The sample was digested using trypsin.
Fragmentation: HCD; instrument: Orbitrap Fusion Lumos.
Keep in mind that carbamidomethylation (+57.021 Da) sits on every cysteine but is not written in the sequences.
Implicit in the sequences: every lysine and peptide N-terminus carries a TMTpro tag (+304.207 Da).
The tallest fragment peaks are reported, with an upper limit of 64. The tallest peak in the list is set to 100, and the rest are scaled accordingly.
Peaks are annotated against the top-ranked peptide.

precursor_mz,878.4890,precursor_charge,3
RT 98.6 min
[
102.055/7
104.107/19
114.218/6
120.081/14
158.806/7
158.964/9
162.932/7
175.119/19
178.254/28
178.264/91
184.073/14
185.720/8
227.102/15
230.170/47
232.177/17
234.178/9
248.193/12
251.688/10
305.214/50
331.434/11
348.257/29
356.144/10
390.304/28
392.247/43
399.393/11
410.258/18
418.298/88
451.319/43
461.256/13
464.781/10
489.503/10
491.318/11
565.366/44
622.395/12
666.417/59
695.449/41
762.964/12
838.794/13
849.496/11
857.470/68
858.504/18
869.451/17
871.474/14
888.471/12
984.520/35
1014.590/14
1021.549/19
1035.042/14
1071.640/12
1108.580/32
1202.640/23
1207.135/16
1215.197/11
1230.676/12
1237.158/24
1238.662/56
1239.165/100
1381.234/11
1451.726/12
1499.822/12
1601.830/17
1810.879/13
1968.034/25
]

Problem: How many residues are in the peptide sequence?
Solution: It has 17 residues.

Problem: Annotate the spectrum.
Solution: 102.055 -> immonium E | 120.081 -> immonium F | 305.214 -> intact tag | 356.144 -> int PEE | 390.304 -> a1 | 418.298 -> b1 | 451.319 -> y1 | 565.366 -> b2 | 666.417 -> b3 | 695.449 -> y3 | 858.504 -> y4 | 871.474 -> y12++ | 888.471 -> b13++ | 984.520 -> y14++ | 1021.549 -> b6 | 1035.042 -> y15++ | 1108.580 -> y16++ | 1499.822 -> y10 | 1601.830 -> b12-H2O | 1968.034 -> y14

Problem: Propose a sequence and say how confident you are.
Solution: IFTPEELEAEVGRYPFK
Match probability: 99%